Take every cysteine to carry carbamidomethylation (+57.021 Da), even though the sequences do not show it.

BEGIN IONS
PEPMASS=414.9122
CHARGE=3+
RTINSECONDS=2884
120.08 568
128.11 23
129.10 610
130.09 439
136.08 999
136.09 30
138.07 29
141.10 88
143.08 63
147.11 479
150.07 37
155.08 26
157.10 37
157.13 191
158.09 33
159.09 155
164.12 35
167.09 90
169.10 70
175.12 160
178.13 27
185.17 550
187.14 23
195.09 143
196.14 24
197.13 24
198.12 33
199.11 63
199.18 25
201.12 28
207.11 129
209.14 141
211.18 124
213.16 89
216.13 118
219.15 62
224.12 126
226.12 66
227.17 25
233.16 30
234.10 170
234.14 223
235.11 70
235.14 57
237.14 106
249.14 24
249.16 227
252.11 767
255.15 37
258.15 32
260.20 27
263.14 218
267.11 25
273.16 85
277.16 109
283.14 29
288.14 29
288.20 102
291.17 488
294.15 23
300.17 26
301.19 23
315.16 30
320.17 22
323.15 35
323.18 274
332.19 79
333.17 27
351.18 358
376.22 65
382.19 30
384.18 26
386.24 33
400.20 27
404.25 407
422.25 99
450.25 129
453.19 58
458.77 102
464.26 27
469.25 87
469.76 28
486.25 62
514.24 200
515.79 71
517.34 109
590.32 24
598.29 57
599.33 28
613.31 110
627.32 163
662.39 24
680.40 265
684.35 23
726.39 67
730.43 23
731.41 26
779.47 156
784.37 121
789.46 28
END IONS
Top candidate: IVGGHVYIIGSK
How sure: 99%
Matched intensity: 54%; Bonds covered: 9 of 11; From protein: ABC transporter, permease protein, putative (TDE_1850, Q73LL2); Species: Treponema denticola; Precursor neutral mass: 1241.715 Da; Order not fixed by the main ion series: I1-V2
Ions assigned: 129.10 is y1-18 | 130.09 is y1-17 | 136.08 is immonium Y | 147.11 is y1 | 185.17 is a2 | 213.16 is b2 | 216.13 is y2-18 | 234.14 is y2 | 252.11 is internal GGH | 258.15 is internal IGS | 273.16 is y3-18 | 291.17 is y3 | 294.15 is internal GHV | 332.19 is y6-17^2+ | 351.18 is internal VGGH | 376.22 is internal VYI | 386.24 is y4-18 | 400.20 is internal HVY | 404.25 is y4 | 458.77 is y8^2+ | 464.26 is b5 | 515.79 is y10^2+ | 517.34 is y5 | 662.39 is y6-18 | 680.40 is y6 | 726.39 is b7 | 779.47 is y7

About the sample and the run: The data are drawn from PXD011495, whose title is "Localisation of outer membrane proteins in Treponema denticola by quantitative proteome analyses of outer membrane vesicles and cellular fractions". The origin of the sample is Treponema denticola ATCC 35405. Proteins were digested with trypsin. For these measurements the instrument was Q Exactive and fragmentation was done by HCD.